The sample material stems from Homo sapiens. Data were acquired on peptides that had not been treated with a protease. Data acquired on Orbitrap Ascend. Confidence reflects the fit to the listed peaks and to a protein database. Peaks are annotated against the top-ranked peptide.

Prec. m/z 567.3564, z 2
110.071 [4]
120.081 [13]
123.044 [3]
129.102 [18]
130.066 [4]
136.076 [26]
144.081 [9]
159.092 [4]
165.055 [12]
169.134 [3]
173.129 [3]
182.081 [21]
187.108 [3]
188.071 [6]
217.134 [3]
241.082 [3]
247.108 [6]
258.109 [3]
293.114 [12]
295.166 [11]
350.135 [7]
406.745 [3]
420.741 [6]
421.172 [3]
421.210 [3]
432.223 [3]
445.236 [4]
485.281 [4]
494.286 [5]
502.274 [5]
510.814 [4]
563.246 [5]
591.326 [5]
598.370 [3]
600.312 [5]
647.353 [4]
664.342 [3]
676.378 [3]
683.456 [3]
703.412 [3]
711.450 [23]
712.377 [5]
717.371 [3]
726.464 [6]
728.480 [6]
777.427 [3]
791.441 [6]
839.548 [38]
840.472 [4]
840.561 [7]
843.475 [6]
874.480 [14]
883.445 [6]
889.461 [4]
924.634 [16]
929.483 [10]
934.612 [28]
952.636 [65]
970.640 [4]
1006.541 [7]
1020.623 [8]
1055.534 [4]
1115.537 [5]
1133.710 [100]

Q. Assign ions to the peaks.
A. 182.081: y1 | 295.166: y2 | 1020.623: y8 | 510.814: y8^2+ | 485.281: b4 | 598.370: b5 | 711.450: b6 | 839.548: b7 | 952.636: b8 | 934.612: b8-H2O | 173.129: a2 | 683.456: a6 | 924.634: a8 | 1133.710: precursor | 136.076: Y immonium

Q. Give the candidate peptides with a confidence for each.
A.
1. ISQRLLKLY: very strong, 99%
Probably mixed in: KYLGQLHYL (2+, m/z 567.82): 432.223: y3 | 703.412: b6 | 840.472: b7 | 843.475: y7 | 1006.541: y8